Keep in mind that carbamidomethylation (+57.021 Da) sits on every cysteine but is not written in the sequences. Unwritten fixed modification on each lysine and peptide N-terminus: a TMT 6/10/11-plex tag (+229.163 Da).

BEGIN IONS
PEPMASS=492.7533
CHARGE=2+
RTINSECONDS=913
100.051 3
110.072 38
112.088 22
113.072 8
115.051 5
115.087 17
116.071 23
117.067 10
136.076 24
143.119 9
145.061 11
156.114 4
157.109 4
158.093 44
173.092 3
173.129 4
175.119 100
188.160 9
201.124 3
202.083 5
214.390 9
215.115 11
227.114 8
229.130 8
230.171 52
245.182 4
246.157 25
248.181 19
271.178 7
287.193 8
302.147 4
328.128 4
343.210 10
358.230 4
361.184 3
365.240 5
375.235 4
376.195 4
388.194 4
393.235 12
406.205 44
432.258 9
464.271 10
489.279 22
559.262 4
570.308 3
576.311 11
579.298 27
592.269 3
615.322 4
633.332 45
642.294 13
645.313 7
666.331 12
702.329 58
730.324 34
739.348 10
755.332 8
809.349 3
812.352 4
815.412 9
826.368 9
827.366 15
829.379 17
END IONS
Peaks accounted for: 112.088 -> Imm-R-NH3; 136.076 -> Imm-Y; 157.109 -> y1-H2O; 158.093 -> y1-NH3; 175.119 -> y1; 215.115 -> y2-NH3; 230.171 -> cleaved tag; 302.147 -> y3-NH3; 365.240 -> a1; 388.194 -> y4-H2O; 393.235 -> b1; 406.205 -> y4; 464.271 -> b2; 579.298 -> b3; 592.269 -> y6; 666.331 -> b4
Ranked matches:
1. YADSSGR (90%)
Modified residues: only the fixed ones | Precursor mass error: +4.6 ppm | Matched intensity: 40% | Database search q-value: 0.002 | Protein: Myotubularin-related protein 5 (Sbf1, Q6ZPE2) | Location: 1255-1261 | Species: Mus musculus | Precursor neutral mass: 983.492 Da

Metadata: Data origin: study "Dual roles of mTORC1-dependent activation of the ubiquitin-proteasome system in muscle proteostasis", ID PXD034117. Organism of origin: Mus musculus. Sample conditions: material: skeletal muscle. Protease for the digest: trypsin. Data were collected on Q Exactive HF.